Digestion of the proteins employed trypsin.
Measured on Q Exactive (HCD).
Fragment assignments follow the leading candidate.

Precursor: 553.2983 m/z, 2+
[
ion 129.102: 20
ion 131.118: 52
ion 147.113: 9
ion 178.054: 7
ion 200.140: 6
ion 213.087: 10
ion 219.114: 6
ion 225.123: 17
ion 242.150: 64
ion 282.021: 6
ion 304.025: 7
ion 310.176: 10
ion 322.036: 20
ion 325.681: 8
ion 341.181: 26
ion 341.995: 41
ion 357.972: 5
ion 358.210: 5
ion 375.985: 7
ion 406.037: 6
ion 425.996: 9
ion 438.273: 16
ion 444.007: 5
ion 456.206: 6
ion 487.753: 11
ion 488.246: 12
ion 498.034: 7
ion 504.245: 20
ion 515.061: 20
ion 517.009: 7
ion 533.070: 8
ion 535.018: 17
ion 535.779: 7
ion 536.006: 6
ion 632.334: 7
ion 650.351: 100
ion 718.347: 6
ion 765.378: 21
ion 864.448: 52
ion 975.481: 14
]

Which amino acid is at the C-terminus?
Lysine, written K.

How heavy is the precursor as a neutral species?
1104.582 Da; that is (m/z − 1.00728) times 2.

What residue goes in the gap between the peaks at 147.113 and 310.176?
The gap is 163.063, which matches tyrosine (Y), residue mass 163.063.

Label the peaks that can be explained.
650.351	y5
242.150	b2
864.448	y7
341.181	internal PDK
765.378	y6
504.245	internal PDKY
129.102	y1-H2O
225.123	b2-NH3
438.273	y3
975.481	y8-NH3
488.246	y8-NH3²⁺
487.753	y8-H2O²⁺
213.087	internal DP
310.176	y2
147.113	y1
325.681	y5²⁺
456.206	internal DPDK

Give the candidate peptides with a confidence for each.
LQVDPDKYK - 0.99

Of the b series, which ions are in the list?
b2.

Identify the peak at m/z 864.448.
m/z 864.448 corresponds to y7, i.e. the last 7 residues (VDPDKYK), charge 1+.

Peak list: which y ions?
y1, y2, y3, y5, y6 and y7.